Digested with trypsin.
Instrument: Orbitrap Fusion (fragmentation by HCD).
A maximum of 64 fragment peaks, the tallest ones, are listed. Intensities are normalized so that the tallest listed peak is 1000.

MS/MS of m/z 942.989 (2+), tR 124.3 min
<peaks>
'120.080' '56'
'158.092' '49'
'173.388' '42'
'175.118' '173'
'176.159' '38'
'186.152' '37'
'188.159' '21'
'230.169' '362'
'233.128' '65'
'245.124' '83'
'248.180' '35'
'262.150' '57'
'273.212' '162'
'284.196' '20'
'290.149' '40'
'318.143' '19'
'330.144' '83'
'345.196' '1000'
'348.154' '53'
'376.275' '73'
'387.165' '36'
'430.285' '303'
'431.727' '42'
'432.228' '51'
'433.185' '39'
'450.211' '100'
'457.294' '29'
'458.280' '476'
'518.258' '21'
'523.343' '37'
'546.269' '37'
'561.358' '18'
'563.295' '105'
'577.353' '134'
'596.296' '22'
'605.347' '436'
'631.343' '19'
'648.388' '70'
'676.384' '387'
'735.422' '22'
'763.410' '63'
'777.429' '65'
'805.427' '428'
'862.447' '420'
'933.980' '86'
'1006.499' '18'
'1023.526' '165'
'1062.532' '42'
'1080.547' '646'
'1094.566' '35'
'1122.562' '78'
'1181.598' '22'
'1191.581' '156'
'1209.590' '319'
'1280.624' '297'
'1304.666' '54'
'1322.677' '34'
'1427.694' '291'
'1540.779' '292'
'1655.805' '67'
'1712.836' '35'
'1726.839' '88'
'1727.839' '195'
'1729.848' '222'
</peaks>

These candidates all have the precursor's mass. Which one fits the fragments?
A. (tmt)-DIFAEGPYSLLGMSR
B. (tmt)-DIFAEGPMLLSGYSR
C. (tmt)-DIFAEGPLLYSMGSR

Result: A, (tmt)-DIFAEGPYSLLGMSR.

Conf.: firm
Interpreted peaks:
- 120.08: imm. F
- 158.09: y1-17
- 175.12: y1
- 230.17: whole tag
- 245.12: y2-17
- 262.15: y2
- 284.20: internal LLG
- 318.14: internal GPY
- 330.14: internal FAE-18
- 345.20: b1
- 348.15: internal FAE
- 430.29: a2
- 433.19: y4-17
- 450.21: y4
- 458.28: b2
- 546.27: y5-17
- 563.30: y5
- 577.35: a3
- 596.30: y11-18^2+
- 605.35: b3
- 631.34: internal PYSLLG
- 648.39: a4
- 676.38: b4
- 763.41: y7
- 777.43: a5
- 805.43: b5
- 862.45: b6
- 933.98: precursor-18^2+
- 1006.50: y9-17
- 1023.53: y9
- 1062.53: y10-18
- 1080.55: y10
- 1094.57: a8
- 1122.56: b8
- 1181.60: a9
- 1191.58: b9-18
- 1209.59: b9
- 1280.62: y12
- 1304.67: b10-18
- 1322.68: b10
- 1427.69: y13
- 1540.78: y14